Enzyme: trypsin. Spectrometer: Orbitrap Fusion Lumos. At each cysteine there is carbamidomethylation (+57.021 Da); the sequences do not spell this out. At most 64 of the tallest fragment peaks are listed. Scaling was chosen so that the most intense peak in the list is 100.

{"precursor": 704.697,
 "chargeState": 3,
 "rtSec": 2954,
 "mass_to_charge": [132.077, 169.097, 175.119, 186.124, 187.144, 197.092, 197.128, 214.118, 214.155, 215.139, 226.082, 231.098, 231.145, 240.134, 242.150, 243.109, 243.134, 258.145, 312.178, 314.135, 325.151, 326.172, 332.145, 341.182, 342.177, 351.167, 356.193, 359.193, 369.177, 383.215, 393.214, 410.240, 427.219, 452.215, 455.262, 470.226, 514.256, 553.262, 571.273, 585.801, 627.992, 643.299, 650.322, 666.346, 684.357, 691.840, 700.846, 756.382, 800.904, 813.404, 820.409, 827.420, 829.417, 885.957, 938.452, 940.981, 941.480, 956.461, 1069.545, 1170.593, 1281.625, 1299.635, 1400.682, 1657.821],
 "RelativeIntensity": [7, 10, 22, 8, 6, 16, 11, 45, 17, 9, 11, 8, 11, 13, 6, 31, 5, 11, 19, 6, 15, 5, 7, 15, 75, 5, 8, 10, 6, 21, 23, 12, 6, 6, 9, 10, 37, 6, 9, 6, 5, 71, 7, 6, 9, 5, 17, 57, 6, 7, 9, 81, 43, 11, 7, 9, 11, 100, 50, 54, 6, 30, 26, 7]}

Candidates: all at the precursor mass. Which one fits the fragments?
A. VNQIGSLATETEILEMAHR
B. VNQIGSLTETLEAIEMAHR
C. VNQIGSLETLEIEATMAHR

(B)

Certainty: high, 99%
Fragment assignments: 175.119 -> y1, 186.124 -> a2, 187.144 -> LT-CO internal, 197.092 -> b2-NH3, 197.128 -> LT-H2O internal, 214.118 -> b2, 214.155 -> QI-CO internal, 215.139 -> LT internal, 231.098 -> TE internal, 240.134 -> IGS-H2O internal, 242.150 -> QI internal, 243.109 -> NQ internal, 243.134 -> LE internal, 258.145 -> IGS internal, 312.178 -> y2, 314.135 -> TET-H2O internal, 325.151 -> b3-NH3, 332.145 -> TET internal, 342.177 -> b3, 356.193 -> NQI internal, 359.193 -> GSLT internal, 383.215 -> y3, 455.262 -> b4, 470.226 -> y8-NH3^2+, 514.256 -> y4, 585.801 -> y10^2+, 643.299 -> y5, 650.322 -> y11^2+, 691.840 -> y12-H2O^2+, 700.846 -> y12^2+, 756.382 -> y6, 800.904 -> y14^2+, 820.409 -> y15-H2O^2+, 827.420 -> y7, 829.417 -> y15^2+, 885.957 -> y16^2+, 938.452 -> y8-H2O, 940.981 -> y17-H2O^2+, 941.480 -> y17-NH3^2+, 956.461 -> y8, 1069.545 -> y9, 1170.593 -> y10, 1281.625 -> y11-H2O, 1299.635 -> y11, 1400.682 -> y12, 1657.821 -> y15